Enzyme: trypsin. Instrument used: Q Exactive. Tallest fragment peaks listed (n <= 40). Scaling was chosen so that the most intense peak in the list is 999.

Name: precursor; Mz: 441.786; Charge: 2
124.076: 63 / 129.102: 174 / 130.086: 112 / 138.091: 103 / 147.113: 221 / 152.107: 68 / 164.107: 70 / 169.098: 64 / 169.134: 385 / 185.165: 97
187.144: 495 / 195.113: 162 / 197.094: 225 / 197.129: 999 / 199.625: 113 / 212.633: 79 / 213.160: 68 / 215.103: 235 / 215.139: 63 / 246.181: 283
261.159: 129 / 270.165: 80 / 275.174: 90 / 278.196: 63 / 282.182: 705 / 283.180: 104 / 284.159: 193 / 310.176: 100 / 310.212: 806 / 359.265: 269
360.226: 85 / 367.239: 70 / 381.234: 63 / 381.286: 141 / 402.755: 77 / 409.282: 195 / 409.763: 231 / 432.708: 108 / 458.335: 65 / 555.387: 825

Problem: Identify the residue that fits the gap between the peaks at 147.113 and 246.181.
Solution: The observed gap, 99.068, agrees with the residue mass of valine (V), 99.068.

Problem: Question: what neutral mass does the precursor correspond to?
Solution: 881.557 Da. Working: subtract the proton mass 1.00728 from the m/z, then multiply by 2.

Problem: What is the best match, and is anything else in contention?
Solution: [Acetyl]-ATIPVIVK [very high, 99%]

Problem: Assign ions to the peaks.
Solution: y1-H2O 129.102, y1-NH3 130.086, y1 147.113, b2-H2O 197.094, b2 215.103, y2 246.181, y5++ 278.196, b3-H2O 310.176, int(IPV) 310.212, y3 359.265, int(PVIV) 409.282, y4 458.335, y5 555.387

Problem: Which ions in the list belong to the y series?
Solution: y1, y2, y3, y4 and y5.

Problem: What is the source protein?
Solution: Ubiquitin carboxyl-terminal hydrolase (AA0117_g7611, A0A177E010, Alternaria alternata), residues 2 to 9.

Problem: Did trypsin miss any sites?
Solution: The peptide contains none.